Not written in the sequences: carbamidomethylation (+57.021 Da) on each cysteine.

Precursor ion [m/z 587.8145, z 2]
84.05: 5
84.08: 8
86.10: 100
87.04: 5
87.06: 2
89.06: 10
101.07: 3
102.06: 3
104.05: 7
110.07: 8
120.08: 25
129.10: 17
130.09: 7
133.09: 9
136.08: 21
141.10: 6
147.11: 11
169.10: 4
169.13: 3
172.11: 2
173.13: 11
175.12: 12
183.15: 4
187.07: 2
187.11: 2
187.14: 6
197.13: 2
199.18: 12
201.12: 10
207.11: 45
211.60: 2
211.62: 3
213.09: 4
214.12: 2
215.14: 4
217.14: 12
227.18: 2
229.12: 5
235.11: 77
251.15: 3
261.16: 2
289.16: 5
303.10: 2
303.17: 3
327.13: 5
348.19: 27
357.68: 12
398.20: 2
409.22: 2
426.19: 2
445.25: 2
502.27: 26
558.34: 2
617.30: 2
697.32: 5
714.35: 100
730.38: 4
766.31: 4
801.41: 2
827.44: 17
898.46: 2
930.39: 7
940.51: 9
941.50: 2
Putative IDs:
1. SFIIPDNVGGR, 99%
Formula: C52H83N15O16
Monoisotopic mass: 1173.6142 Da
Precursor error: +0.2 ppm
Matched intensity: 69%
Bonds covered: 7 of 10
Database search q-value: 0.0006
Neutral mass: 1173.614 Da
Fragment assignments: imm L/I (86.10); imm N (87.06); imm F (120.08); y1+ (175.12); int II-CO (199.18); a2+ (207.11); int PD (213.09); int NV (214.12); int II (227.18); b2+ (235.11); int FI (261.16); y3+ (289.16); int PDN (327.13); b3+ (348.19); y7++ (357.68); int PDNV (426.19); y5+ (502.27); y6+ (617.30); y7-NH3+ (697.32); y7+ (714.35); y8+ (827.44); y9+ (940.51); y9+ isotope (941.50)

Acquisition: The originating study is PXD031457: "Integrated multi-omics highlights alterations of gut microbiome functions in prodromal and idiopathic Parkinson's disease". The proteins underwent trypsin digestion. Run on Q Exactive HF.